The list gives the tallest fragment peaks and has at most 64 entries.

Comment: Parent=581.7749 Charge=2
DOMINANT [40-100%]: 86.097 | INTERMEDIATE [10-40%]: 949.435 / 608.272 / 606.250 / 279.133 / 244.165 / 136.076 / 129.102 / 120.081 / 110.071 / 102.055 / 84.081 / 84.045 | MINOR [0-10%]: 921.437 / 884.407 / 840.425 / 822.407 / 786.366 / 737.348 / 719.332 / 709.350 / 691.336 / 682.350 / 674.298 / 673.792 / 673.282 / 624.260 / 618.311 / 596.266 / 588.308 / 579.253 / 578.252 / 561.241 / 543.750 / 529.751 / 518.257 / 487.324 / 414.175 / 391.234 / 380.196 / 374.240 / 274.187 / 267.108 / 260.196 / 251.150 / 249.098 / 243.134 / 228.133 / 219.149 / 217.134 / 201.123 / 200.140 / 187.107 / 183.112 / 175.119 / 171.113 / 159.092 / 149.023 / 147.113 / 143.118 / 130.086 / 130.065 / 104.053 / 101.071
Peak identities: none made
Top hit: no confident match
Neutral mass: 1161.535 Da

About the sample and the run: Species sampled: Ovis aries. Label-free shotgun proteomics of sperm from tropically adapted hair rams classified as high or low semen freezability based on the loss of post-thaw motility. Each ram contributed two pooled sperm samples, from odd- and even-numbered collection days, each run in technical duplicate. The aim was to find proteins linked to sperm cryotolerance. Experimental condition: strain: hair sheep. Cleavage enzyme: trypsin. Instrument of acquisition: Q Exactive Plus.